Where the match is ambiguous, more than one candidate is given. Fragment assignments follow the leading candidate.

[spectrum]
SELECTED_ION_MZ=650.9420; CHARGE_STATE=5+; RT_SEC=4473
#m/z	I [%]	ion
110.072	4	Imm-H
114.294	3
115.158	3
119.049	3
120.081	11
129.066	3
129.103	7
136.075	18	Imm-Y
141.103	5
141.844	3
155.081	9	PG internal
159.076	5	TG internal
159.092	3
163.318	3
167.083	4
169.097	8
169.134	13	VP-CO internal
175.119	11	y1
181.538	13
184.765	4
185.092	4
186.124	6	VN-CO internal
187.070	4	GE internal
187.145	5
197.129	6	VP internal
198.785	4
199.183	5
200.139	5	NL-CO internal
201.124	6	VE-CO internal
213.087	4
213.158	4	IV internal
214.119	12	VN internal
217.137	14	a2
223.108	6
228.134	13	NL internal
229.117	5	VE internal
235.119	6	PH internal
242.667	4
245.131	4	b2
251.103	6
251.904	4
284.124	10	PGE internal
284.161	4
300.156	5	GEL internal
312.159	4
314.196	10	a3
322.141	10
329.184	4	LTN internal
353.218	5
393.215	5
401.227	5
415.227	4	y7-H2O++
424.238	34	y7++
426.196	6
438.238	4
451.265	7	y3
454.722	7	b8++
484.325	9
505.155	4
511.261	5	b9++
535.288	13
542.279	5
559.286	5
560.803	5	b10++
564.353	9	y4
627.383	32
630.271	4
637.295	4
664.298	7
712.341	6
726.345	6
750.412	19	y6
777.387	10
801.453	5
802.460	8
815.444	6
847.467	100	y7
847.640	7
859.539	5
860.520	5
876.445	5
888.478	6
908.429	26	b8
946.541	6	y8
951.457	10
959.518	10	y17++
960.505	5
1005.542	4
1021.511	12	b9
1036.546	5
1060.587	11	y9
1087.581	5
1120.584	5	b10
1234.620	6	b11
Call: IMPHTEAQIVNVETGELTNLNVPGELYIR - 90%
Modified residues: none
Share of listed intensity explained: 57%
Cleavages seen: 13 of 28
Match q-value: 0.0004
From protein: Medium-chain acyl-CoA ligase ACSF2, mitochondrial (Acsf2, Q8VCW8)
Observed mass: 3249.674 Da
Stretches of unproven order: I1-M2, P3-Q8, E13-L20, G24-E25, Y27-I28

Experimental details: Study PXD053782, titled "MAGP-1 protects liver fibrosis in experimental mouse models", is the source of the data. This sample is of Mus musculus origin. Experimental condition: material: liver extracellular matrix scaffold; genotype: wild type (Mfap2+/+ littermate); treatment: carbon tetrachloride (CCl4) injection; time: 8 weeks of CCl4; extract: decellularized insoluble matrix, in-solution digest. The enzyme used for digestion was trypsin. Tandem mass spectra were obtained on LTQ Orbitrap Elite by means of HCD fragmentation.